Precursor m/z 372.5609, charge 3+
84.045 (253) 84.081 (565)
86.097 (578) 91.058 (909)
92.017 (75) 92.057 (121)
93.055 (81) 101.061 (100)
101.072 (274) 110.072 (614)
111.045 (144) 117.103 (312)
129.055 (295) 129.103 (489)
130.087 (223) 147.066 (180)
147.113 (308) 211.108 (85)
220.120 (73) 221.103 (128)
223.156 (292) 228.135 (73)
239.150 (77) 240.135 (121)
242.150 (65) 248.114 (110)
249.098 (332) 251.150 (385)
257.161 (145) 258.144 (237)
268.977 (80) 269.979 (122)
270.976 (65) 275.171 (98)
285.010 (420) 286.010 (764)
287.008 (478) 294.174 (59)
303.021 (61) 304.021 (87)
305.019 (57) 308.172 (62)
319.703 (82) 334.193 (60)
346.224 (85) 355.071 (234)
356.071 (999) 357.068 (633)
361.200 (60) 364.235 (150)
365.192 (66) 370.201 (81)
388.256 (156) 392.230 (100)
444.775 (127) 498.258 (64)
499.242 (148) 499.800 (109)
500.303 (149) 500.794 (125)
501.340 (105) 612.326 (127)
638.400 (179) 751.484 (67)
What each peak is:
147.113 → y1 +K
275.171 → y2 +Q
388.256 → y3 +L
501.340 → y4 +L
638.400 → y5 +H
319.703 → y5²⁺
751.484 → y6 +I
444.775 → y7²⁺ +H
228.135 → b2 +VQ
365.192 → b3 +H
308.172 → b5²⁺ +IH
129.103 → y1-H2O
130.087 → y1-NH3
257.161 → y2-H2O
258.144 → y2-NH3
211.108 → b2-NH3
364.235 → int(IHL)
84.045 → imm Q-NH3
84.081 → imm K-NH3
86.097 → imm L/I
101.072 → imm Q
110.072 → imm H
Proposed sequence: VQHIHLLQK, very high, 99%
Mods: none; Monoisotopic mass: 1114.6611 Da; Mass error: -0.2 ppm; Share of listed intensity explained: 36%; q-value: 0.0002; Precursor neutral mass: 1114.661 Da; Residues whose order the peaks leave open: V1-Q2

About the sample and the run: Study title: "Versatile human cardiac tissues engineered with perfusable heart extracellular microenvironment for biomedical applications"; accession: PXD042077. Source organism: Sus scrofa domesticus. Decellularized porcine heart extracellular matrix (HEM) hydrogel, used as a scaffold for engineered human cardiac tissues, was profiled by bottom-up proteomics. The design tests reproducibility across production batches from one donor (A#1–A#3) and across different donor hearts (A, B, C). Sample conditions: material: decellularized heart extracellular matrix hydrogel. Cleaved with trypsin. Instrument: Q Exactive HF (fragmentation by HCD).